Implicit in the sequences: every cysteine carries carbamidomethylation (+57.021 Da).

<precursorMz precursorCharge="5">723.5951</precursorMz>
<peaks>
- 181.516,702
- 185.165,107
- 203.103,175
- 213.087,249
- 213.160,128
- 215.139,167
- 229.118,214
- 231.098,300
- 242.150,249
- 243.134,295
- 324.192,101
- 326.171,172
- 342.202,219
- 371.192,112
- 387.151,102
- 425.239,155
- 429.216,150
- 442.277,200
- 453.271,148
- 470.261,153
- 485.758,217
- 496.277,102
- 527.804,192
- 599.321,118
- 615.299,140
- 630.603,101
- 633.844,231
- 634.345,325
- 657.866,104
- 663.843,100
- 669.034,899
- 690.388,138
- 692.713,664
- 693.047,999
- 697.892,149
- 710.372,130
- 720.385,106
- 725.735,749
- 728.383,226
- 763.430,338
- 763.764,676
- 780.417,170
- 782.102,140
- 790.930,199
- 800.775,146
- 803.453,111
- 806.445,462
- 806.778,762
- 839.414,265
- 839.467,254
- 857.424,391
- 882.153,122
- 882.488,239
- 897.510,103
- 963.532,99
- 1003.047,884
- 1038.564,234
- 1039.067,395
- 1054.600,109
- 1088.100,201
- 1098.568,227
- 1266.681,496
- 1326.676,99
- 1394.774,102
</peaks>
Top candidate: TESSPLLEIQVELVAPDIVWKPDLGEGGAKPGLR
Chance of being right: 90%
Monoisotopic mass: 3612.9403 Da | Error: -0.3 ppm | Share of listed intensity explained: 85% | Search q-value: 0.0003 | Stretches of unproven order: T1-E2, S3-L6, P16-V19, P22-D23, L24-K30, P31-R34
Ions assigned:
mz,ion
185.165,int LV-28
203.103,a2
213.087,b2-18
213.160,int LV
215.139,int LE-28
229.118,int VE
231.098,b2
242.150,int IQ
243.134,int LE
324.192,int VEL-18
326.171,int PDI
342.202,int VEL
371.192,int EIQ
387.151,b4-18
425.239,int PDIV
442.277,y4
453.271,int PLLE
470.261,int EIQV
527.804,y11^2
615.299,b6
633.844,y13^2
634.345,y13^2 isotope
669.034,y19^3
692.713,y20^3
693.047,y20^3 isotope
697.892,y14^2
710.372,b7-18
725.735,y21^3
728.383,b7
763.430,y22^3
763.764,y22^3 isotope
790.930,y15^2
806.445,y23^3
806.778,y23^3 isotope
839.414,b8-18
839.467,y24^3
857.424,b8
882.153,y25^3
882.488,y25^3 isotope
1003.047,y19^2
1038.564,y20^2
1039.067,y20^2 isotope
1054.600,y11
1088.100,y21^2
1098.568,b10
1266.681,y13
1326.676,b12
1394.774,y14

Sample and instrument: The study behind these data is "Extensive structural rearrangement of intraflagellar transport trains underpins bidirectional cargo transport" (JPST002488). Organism of origin: Chlamydomonas reinhardtii. Conditions of this sample: strain: CC-4422 (dhc1b-3, mt+); genotype: dhc1b-3 temperature-sensitive dynein-2 heavy chain mutant; material: cilia; treatment: 34 °C for 10 hours, in situ DSSO cross-linking; medium: Tris-acetate-phosphate (TAP); extract: DSSO cross-linked peptides, size exclusion chromatography fraction; fraction: SEC B2. Proteins were cut into peptides with trypsin. MS used: Orbitrap Eclipse.